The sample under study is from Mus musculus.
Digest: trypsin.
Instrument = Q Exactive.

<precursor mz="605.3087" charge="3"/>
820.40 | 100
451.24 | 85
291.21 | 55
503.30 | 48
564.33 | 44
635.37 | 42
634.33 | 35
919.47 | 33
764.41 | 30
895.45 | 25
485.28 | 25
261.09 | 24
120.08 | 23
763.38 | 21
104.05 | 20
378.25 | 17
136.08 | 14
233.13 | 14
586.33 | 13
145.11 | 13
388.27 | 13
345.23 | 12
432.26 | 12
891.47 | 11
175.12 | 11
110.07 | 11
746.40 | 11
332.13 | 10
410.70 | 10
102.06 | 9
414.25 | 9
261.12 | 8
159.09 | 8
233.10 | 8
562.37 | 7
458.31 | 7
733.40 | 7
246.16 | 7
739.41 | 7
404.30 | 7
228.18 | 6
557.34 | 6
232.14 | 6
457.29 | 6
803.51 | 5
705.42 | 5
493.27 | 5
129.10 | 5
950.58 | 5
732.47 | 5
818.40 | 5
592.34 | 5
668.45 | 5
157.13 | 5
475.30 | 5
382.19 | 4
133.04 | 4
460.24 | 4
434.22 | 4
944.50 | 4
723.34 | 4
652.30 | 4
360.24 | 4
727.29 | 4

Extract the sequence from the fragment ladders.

A precursor at m/z 605.3087 with charge 3+ means a neutral mass of 1812.904 Da.

Series: y; read from: C-terminus; start: water plus a proton (19.018):
y1 291.21: +272.19 = K(+144.10)
y2 451.24: +160.03 = C(+57.02)
y3 564.33: +113.09 = L/I
y4 635.37: +71.04 = A
y5 764.41: +129.04 = E
y6 895.45: +131.04 = M
MH+ minus the last y ion: 918.46 = an unassigned stretch

Take a proton (1.007) as the start and read the b series from the N-terminus:
b1 232.14: +231.13 = S with the terminal +144.10
b2 345.23: +113.09 = L/I
b3 432.26: +87.03 = S
b4 503.30: +71.04 = A
b5 634.33: +131.03 = M
b6 763.38: +129.05 = E
b7 820.40: +57.02 = G
b8 919.47: +99.07 = V

matched_peptide = (itraq4)-SISAMEGVMEALC(cam)K(itraq4); calculated_mass = 1812.903 Da. Caveat: nothing in these steps tells L from I.

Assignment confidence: very high
Explained peaks: y(1) (291.21), y(2) (451.24), y(3) (564.33), y(4) (635.37), y(5) (764.41), y(6) (895.45), b(1) (232.14), b(2) (345.23), b(3) (432.26), b(4) (503.30), b(5) (634.33), b(6) (763.38), b(7) (820.40), b(8) (919.47), y(2)-NH3 (434.22), y(5)-H2O (746.40), b(3)-H2O (414.25), b(4)-H2O (485.28), a(4) (475.30), a(8) (891.47), int. ME-CO (233.10), int. ME (261.09), int. AME (332.13), E immonium (102.06), M immonium (104.05), C(cam) immonium (133.04), whole tag (145.11)